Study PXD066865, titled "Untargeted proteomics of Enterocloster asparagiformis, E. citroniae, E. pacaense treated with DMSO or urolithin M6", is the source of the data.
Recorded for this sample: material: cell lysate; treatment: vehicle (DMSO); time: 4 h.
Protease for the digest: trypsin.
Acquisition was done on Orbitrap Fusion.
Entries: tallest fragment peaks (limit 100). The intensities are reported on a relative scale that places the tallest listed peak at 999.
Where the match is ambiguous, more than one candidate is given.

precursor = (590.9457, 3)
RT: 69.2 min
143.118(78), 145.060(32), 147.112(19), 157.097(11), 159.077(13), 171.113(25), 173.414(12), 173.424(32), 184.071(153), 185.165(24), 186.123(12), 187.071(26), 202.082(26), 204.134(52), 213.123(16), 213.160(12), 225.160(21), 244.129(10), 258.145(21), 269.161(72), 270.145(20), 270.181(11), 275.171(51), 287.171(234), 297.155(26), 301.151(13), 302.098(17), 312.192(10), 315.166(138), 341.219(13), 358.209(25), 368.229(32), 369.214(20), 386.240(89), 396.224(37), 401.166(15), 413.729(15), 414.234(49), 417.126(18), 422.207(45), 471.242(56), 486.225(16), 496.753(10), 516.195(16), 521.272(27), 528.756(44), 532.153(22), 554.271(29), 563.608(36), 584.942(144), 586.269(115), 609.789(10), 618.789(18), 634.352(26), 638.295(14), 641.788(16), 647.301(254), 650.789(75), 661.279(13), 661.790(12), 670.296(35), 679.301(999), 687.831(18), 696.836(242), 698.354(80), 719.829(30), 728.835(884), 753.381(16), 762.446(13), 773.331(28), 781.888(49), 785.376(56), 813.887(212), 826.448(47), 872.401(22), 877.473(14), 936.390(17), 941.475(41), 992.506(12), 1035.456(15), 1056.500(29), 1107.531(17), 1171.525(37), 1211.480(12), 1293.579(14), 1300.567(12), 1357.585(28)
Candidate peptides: {"GSGLVGEDDDKLYM(ox)AGK": "99%"}
Modified residues: oxidation on M14 | Molecular formula: C74H119N19O29S | Theoretical neutral mass: 1769.8142 Da | Precursor mass error: +0.6 ppm | Bond coverage: 14 of 16 | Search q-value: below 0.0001 | Protein match: Cell wall-binding repeat protein (CLOSTASPAR_06705, C0DBP8) | Protein positions: 386-402 | Protein's organism: [Clostridium] asparagiforme | Order taken from the database: G1-S2, L12-Y13
Annotated peaks:
- internal GL-CO, 143.118
- b(2), 145.060
- y(1), 147.112
- internal VG, 157.097
- internal GE-CO, 159.077
- internal GL, 171.113
- b(3)-H2O, 184.071
- internal LV-CO, 185.165
- y(2)-H2O, 186.123
- internal GE, 187.071
- b(3), 202.082
- y(2), 204.134
- internal LV, 213.160
- internal DK, 244.129
- y(3)-NH3, 258.145
- internal GLV, 270.181
- y(3), 275.171
- a(4), 287.171
- b(4)-H2O, 297.155
- internal GED, 302.098
- b(4), 315.166
- y(4)-CH4SO, 358.209
- a(5), 386.240
- b(5)-H2O, 396.224
- internal VGED, 401.166
- y(7)++, 413.729
- b(5), 414.234
- internal GEDD, 417.126
- y(4), 422.207
- y(8)++, 471.242
- y(9)-CH4SO++, 496.753
- y(5)-CH4SO, 521.272
- y(9)++, 528.756
- y(10)-CH4SO++, 554.271
- p-H2O+++, 584.942
- y(10)++, 586.269
- y(11)-CH4SO++, 618.789
- y(6)-CH4SO, 634.352
- y(11)-H2O++, 641.788
- y(12)-CH4SO++, 647.301
- y(11)++, 650.789
- y(12)-H2O++, 670.296
- y(12)++, 679.301
- y(13)-CH4SO++, 696.836
- y(6), 698.354
- y(13)-H2O++, 719.829
- y(13)++, 728.835
- y(14)-CH4SO++, 753.381
- y(7)-CH4SO, 762.446
- y(15)-CH4SO++, 781.888
- y(14)++, 785.376
- y(15)++, 813.887
- y(7), 826.448
- y(8)-CH4SO, 877.473
- y(8), 941.475
- y(9)-CH4SO, 992.506
- y(9), 1056.500
- y(10)-CH4SO, 1107.531
- y(10), 1171.525
- y(11), 1300.567
- y(12), 1357.585